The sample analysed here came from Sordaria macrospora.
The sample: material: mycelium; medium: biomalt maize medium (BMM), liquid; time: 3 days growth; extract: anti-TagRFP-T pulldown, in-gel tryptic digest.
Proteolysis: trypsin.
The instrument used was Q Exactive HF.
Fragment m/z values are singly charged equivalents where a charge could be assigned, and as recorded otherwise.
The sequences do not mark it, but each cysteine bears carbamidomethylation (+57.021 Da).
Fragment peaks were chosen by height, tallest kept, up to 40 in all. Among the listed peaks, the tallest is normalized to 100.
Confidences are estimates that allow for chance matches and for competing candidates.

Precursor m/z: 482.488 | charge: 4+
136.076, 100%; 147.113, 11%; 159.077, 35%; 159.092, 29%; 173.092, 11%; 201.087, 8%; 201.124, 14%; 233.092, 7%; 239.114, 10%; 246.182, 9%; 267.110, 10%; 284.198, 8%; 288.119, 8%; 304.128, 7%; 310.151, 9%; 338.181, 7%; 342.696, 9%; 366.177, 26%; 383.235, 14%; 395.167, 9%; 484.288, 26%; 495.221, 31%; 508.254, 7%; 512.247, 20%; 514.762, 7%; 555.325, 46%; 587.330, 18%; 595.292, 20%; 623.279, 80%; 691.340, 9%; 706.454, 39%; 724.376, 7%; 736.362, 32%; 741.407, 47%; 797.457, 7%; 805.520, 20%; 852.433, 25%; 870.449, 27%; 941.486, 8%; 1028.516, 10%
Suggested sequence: DIHEQLYSAEWATHVK
Match confidence: very strong
Other candidates: n/a
Modifications: none
Bonds covered: 12 of 15
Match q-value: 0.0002
Species: Sordaria macrospora
Order taken from the database: D1-H3, T13-H14
Labelled peaks:
147.113,y1
246.182,y2
484.288,y4
555.325,y5
741.407,y6
870.449,y7
941.486,y8
1028.516,y9
514.762,y9++
366.177,b3
495.221,b4
623.279,b5
736.362,b6
724.376,y6-NH3
852.433,y7-H2O
201.124,a2
338.181,a3
159.077,internal SA
173.092,internal AT
201.087,internal AE
239.114,internal TH
267.110,internal HE
288.119,internal SAE
310.151,internal ATH
395.167,internal HEQ
508.254,internal IHEQ
136.076,Imm-Y
159.092,Imm-W